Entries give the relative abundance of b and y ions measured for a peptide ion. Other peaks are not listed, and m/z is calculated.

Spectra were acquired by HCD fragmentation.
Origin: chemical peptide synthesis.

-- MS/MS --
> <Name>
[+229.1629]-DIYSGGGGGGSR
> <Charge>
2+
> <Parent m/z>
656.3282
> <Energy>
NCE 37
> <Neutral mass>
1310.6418
#mz  relative abundance  Ion
175.119  24  y1+
262.151  3  y2+
319.172  3  y3+
345.197  94  b1+
376.194  4  y4+
433.215  4  y5+
458.281  41  b2+
490.237  6  y6+
547.258  6  y7+
604.280  22  y8+
621.345  37  b3+
691.312  46  y9+
708.377  21  b4+
765.398  14  b5+
822.419  16  b6+
854.375  67  y10+
879.441  17  b7+
936.462  16  b8+
967.459  100  y11+
993.484  17  b9+
1050.505  15  b10+
1137.537  17  b11+

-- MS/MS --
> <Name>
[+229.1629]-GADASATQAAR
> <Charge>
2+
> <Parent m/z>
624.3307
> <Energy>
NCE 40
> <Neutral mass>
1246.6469
#mz  relative abundance  Ion
175.119  79  y1+
246.156  13  y2+
287.192  14  b1+
358.229  18  b2+
473.256  94  b3+
544.293  20  b4+
631.325  36  b5+
702.362  56  b6+
775.406  100  y8+
803.410  25  b7+
890.433  14  y9+
931.468  17  b8+

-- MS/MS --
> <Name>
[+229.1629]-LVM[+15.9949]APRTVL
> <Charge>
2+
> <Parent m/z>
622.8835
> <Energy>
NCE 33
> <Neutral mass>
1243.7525
#mz  relative abundance  Ion
132.102  4  y1+
231.170  15  y2+
343.254  100  b1+
442.323  55  b2+
457.278  38  b6++
507.802  17  b7++
585.372  30  y5+
589.358  21  b3+
656.409  25  y6+
660.395  49  b4+
803.444  15  y7+
902.513  24  y8+